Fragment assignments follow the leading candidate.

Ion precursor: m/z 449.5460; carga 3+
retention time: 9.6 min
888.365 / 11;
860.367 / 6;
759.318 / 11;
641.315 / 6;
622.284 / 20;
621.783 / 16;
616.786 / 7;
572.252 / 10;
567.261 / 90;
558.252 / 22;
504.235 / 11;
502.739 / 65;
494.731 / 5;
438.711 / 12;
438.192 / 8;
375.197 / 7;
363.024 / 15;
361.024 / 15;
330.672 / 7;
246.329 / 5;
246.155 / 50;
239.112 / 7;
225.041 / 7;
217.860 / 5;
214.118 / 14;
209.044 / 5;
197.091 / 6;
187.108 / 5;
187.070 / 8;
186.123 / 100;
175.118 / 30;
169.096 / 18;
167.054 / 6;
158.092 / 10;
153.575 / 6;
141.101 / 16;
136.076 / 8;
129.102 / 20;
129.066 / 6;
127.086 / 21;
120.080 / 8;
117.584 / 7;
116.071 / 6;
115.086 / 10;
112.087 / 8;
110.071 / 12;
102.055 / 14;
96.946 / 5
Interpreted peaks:
* 102.055 = immonium E
* 112.087 = immonium R-NH3
* 129.066 = int GA
* 158.092 = y1-NH3
* 175.118 = y1
* 186.123 = a2
* 187.070 = int EG
* 197.091 = b2-NH3
* 214.118 = b2
* 246.155 = y2
* 330.672 = y5^2+
* 375.197 = y3
* 438.711 = y7^2+
* 502.739 = y9^2+
* 504.235 = y4
* 558.252 = b6
* 567.261 = y10^2+
Suggested sequence: NVEGASEREEAR (confidence 99%)
Chemical formula: C52H87N19O23; Calculated monoisotopic mass: 1345.6222 Da; Precursor mass error: -4.5 ppm; Bonds covered: 9 of 11; Organism: Nitrospira moscoviensis

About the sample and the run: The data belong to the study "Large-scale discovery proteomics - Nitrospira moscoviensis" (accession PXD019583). This one is from Nitrospira moscoviensis. Conditions of this sample: run type: fraction series; strain: M-1; genome: NZ_CP011801.1; material: cells; medium: NOB mineral salts medium with nitrite; setting: membrane bioreactor, steady state; extract: soluble protein fraction, high pH reversed-phase fractionated; fraction: high pH fraction 8. The sample was digested using trypsin. Acquisition was done on Q Exactive.